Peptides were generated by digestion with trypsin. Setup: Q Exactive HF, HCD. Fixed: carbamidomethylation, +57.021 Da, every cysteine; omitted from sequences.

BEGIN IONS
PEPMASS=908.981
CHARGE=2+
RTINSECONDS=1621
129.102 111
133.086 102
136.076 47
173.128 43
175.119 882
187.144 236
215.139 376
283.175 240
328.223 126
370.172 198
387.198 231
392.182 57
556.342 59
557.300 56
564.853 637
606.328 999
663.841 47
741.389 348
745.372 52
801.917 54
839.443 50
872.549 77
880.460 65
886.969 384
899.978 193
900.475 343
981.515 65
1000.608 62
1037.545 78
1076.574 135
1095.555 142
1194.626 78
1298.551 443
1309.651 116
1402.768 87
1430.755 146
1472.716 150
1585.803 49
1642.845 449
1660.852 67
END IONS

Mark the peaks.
{"y1": 175.119, "y3": 387.198, "y5": 557.300, "y7": 741.389, "y11++": 606.328, "y12++": 663.841, "y13++": 745.372, "y14++": 801.917, "b2": 215.139, "b3": 328.223, "b9": 1076.574, "b13": 1430.755, "b15": 1642.845, "y3-NH3": 370.172, "y8-NH3": 880.460, "y9-NH3": 981.515, "y10-NH3": 1095.555, "y11-NH3": 1194.626, "y12-NH3": 1309.651, "y13-NH3": 1472.716, "y14-NH3": 1585.803, "a2": 187.144, "a13": 1402.768, "precursor-H2O++": 899.978, "precursor-NH3++": 900.475, "int IYD": 392.182, "immonium Y": 136.076}

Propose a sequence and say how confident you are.
  TLIYDVNTRPSGIPDR | 0.99